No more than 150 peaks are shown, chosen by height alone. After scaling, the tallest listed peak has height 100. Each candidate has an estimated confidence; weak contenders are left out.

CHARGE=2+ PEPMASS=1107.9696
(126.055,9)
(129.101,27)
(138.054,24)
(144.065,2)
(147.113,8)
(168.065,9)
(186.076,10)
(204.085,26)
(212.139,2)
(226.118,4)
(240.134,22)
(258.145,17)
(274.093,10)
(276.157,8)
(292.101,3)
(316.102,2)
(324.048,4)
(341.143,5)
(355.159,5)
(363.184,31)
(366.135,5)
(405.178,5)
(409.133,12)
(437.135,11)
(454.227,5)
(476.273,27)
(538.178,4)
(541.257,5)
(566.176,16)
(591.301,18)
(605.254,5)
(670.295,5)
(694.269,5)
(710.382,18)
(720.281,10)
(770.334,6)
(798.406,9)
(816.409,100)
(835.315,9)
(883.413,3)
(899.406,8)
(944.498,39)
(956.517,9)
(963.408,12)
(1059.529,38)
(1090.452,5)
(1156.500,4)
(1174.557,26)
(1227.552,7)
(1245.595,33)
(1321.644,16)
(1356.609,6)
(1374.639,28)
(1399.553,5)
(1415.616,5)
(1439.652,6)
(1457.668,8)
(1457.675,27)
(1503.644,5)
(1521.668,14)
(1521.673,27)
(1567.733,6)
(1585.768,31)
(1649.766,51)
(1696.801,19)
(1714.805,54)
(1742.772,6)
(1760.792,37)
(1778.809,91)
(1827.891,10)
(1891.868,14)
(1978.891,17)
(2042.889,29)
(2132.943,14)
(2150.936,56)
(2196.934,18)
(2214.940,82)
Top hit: GDC(+47.98)IEKM(+15.99)EADDKPQDLSEK
Confidence in the match: highly likely, 90%
Modified residues: trioxidation on C3 and oxidation on M7 | Calculated monoisotopic mass: 2213.9304 Da | Precursor error: -2.6 ppm | Matched intensity: 68% | Bond coverage: 16 of 18 | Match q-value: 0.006 | Source protein: Serum albumin 2 (EOD39_11471, A0A662YVA5) | Protein positions: 351-369
Assigned peaks: y1-H2O at 129.101; y1 at 147.113; internal-PQ at 226.118; y2-H2O at 258.145; y2 at 276.157; b3 at 324.048; internal-PQD at 341.143; y3 at 363.184; internal-EKM(+15.99) at 405.178; b4 at 437.135; internal-PQDL at 454.227; y4 at 476.273; a5 at 538.178; b5 at 566.176; y5 at 591.301; b6 at 694.269; y7-H2O at 798.406; y7 at 816.409; y8 at 944.498; y9 at 1059.529; y10 at 1174.557; y11 at 1245.595; y12 at 1374.639; y13-CH4SO at 1457.675; y13 at 1521.673; y14-CH4SO at 1585.768; y14 at 1649.766; y15-CH4SO at 1714.805; y15-H2O at 1760.792; y15 at 1778.809; y16-CH4SO at 1827.891; y17-CH4SO at 1978.891; y17 at 2042.889; parent at 2214.940

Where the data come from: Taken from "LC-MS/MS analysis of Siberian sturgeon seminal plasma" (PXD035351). Sampled organism(s): Acipenser baerii. Recorded for this sample: material: seminal plasma; treatment: LH-RH injection. The proteins were cleaved with trypsin. MS/MS acquired on Orbitrap Exploris 480.